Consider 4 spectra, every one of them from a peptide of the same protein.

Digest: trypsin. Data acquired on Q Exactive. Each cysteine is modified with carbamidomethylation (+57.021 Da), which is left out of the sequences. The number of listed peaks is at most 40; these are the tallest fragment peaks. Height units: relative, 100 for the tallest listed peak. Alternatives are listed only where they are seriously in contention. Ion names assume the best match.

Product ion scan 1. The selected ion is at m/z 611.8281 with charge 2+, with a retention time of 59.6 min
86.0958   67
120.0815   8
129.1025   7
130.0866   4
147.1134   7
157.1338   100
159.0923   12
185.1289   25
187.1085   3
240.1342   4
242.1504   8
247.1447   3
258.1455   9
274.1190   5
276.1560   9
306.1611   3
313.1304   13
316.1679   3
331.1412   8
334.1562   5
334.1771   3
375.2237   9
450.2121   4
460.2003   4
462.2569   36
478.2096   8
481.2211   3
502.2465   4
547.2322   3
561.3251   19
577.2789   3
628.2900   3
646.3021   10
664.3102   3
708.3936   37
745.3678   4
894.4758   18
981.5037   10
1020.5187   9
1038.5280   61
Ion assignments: 86.10 (imm(L/I)); 120.08 (imm(F)); 129.10 (y1-H2O+); 130.09 (y1-NH3+); 147.11 (y1+); 157.13 (a2+); 159.09 (imm(W)); 185.13 (b2+); 187.11 (internal-VS); 242.15 (b3+); 247.14 (internal-FV); 258.15 (y2-H2O+); 274.12 (internal-SW); 276.16 (y2+); 306.16 (internal-WF-CO); 313.13 (internal-GSW-H2O); 316.17 (internal-FVS-H2O); 331.14 (internal-GSW); 334.16 (internal-WF); 334.18 (internal-FVS); 375.22 (y3+); 462.26 (y4+); 478.21 (internal-GSWF); 561.33 (y5+); 708.39 (y6+); 894.48 (y7+); 981.50 (y8+); 1020.52 (y9-H2O+); 1038.53 (y9+)
Rank 1: AIGSWFVSVEK (99%)

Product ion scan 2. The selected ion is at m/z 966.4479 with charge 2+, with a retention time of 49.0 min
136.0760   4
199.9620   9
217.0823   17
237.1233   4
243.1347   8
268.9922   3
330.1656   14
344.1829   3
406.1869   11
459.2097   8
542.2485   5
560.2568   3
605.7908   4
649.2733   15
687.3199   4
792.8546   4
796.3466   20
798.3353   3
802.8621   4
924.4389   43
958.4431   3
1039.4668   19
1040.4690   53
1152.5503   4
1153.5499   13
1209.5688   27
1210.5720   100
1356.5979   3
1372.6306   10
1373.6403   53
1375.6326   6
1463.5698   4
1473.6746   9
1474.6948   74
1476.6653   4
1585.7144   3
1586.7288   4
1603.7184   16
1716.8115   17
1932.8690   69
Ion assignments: 136.08 (imm(Y)); 217.08 (b2+); 330.17 (b3+); 344.18 (internal-IET); 406.19 (y3+); 459.21 (b4+); 542.25 (b5-H2O+); 560.26 (b5+); 649.27 (y5+); 792.85 (y13-H2O++); 796.35 (y6+); 924.44 (y7+); 1039.47 (y8+); 1152.55 (y9+); 1209.57 (y10+); 1372.63 (y11+); 1473.67 (y12+); 1585.71 (y13-NH3+); 1586.73 (y13-NH3+ 13C)
Rank 1: TDIETYGIDKFNEACR (99%)

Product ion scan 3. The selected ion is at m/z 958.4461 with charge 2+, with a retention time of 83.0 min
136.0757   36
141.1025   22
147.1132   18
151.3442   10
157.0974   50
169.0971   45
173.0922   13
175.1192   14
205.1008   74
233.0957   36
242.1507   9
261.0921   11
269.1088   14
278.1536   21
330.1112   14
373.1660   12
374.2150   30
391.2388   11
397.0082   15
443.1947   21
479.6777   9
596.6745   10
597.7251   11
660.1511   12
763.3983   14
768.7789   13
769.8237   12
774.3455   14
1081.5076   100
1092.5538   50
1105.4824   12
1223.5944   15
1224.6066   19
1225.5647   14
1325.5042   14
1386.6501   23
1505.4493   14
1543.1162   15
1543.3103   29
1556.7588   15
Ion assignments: 136.08 (imm(Y)); 147.11 (y1+); 205.10 (a2+); 233.10 (b2+); 278.15 (y2+); 374.22 (y3-NH3+); 391.24 (y3+); 763.40 (y5+); 1092.55 (y8+); 1223.59 (y9+); 1224.61 (y9+ 13C); 1386.65 (y10+)
Rank 1: TMEPAYMESIWWIMK (99%)

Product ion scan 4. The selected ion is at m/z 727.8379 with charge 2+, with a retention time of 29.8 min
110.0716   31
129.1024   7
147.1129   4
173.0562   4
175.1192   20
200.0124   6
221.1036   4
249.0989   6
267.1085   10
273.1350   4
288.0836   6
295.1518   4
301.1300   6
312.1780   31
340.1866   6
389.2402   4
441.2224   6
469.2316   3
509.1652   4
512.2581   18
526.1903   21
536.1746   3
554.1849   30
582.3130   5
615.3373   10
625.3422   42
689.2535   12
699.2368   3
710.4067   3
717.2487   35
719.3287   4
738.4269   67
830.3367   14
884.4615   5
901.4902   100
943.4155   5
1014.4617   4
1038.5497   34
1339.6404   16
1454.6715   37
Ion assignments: 110.07 (imm(H)); 173.06 (b2+); 175.12 (y1+); 249.10 (internal-EH-H2O); 267.11 (internal-EH); 273.14 (internal-HY-CO); 288.08 (b3+); 295.15 (y2-NH3+); 301.13 (internal-HY); 312.18 (y2+); 441.22 (y3+); 512.26 (y4+); 526.19 (a5+); 536.17 (b5-H2O+); 554.18 (b5+); 625.34 (y5+); 689.25 (a6+); 699.24 (b6-H2O+); 717.25 (b6+); 719.33 (precursor-NH3++); 738.43 (y6+); 830.34 (b7+); 884.46 (y7-NH3+); 901.49 (y7+); 943.42 (b8+); 1014.46 (b9+); 1038.55 (y8+); 1339.64 (y11+); 1454.67 (precursor+)
Rank 1: DGDEHYILAEHR (99%)

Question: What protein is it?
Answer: Isoleucine--tRNA ligase (ileS, A0AAE6ITW3, Treponema phagedenis).

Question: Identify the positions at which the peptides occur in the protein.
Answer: TDIETYGIDKFNEACR (106-121), TMEPAYMESIWWIMK (150-164), DGDEHYILAEHR (266-277), AIGSWFVSVEK (431-441).

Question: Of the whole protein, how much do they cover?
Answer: 5%, that is 54 of 1086 residues.